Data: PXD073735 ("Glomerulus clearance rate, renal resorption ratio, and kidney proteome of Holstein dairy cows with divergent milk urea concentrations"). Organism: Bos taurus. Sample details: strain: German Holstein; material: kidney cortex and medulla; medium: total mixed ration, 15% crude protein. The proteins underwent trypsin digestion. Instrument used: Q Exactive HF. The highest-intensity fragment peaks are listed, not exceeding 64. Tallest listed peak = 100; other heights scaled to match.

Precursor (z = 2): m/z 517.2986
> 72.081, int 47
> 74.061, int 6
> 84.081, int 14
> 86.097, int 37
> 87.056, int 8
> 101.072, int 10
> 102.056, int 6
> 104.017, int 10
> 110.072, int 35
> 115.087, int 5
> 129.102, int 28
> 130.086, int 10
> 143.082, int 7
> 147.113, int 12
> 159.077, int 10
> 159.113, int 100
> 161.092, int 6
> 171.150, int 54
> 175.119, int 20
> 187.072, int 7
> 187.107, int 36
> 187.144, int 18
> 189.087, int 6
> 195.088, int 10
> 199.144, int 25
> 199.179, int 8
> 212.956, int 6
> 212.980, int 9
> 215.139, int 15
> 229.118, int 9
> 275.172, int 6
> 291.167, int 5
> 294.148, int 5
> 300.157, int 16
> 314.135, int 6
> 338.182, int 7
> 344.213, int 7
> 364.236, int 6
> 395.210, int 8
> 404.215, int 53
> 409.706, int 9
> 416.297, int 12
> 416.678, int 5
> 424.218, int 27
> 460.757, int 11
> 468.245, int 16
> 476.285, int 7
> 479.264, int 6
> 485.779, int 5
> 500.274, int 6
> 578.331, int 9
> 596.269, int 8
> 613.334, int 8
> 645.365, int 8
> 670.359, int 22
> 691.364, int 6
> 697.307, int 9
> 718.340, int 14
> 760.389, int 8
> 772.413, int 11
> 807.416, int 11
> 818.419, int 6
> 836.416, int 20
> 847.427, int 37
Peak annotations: 74.06 immonium T; 86.10 immonium L/I; 110.07 immonium H; 175.12 y(1); 199.18 a(2); 338.18 internal HSL; 364.24 b(3); 395.21 y(7)-H2O++; 404.22 y(7)++; 460.76 y(8)++; 476.29 y(4); 613.33 y(5); 670.36 y(6); 807.42 y(7)
Sequence: ILHGHSLTR (very high)
Modifications: none
Precursor error: -0.2 ppm
Share of listed intensity explained: 25%
Protein's organism: Bos taurus